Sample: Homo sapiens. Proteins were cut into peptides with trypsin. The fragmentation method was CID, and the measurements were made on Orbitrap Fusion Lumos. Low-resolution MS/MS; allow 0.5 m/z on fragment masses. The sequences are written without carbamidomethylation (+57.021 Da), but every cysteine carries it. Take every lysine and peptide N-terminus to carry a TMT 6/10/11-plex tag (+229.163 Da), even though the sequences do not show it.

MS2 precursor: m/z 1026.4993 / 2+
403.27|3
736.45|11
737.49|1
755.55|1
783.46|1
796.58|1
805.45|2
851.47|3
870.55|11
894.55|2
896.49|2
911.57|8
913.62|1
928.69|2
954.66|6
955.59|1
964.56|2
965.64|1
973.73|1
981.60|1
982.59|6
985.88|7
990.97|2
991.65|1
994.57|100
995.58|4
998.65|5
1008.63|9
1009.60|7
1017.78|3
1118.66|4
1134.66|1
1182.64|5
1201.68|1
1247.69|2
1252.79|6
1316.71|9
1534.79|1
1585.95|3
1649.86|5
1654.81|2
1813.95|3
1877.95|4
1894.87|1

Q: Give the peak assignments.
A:
403.27,y3 +LDR
736.45,y6 +AFD
851.47,y7 +D
964.56,y8 +L
1182.64,y10 +M[+15.9949]A
755.55,b6
870.55,b7 +D
1201.68,b10 +M[+15.9949]AL
1316.71,b11 +D
1534.79,b13 +AF
1649.86,b14 +D
1877.95,b16 +LD
965.64,y8 13C

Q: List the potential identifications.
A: PAGSVNDM[+15.9949]ALDAFDLDR
Certainty: secure, 99%

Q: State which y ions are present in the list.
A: y3, y6, y7, y8 and y10.

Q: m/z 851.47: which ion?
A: The m/z 851.47 peak is y7, meaning the last 7 residues (DAFDLDR), charge 1+.

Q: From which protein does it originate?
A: Ena/VASP-like protein (EVL, Q9UI08), residues 366 to 382.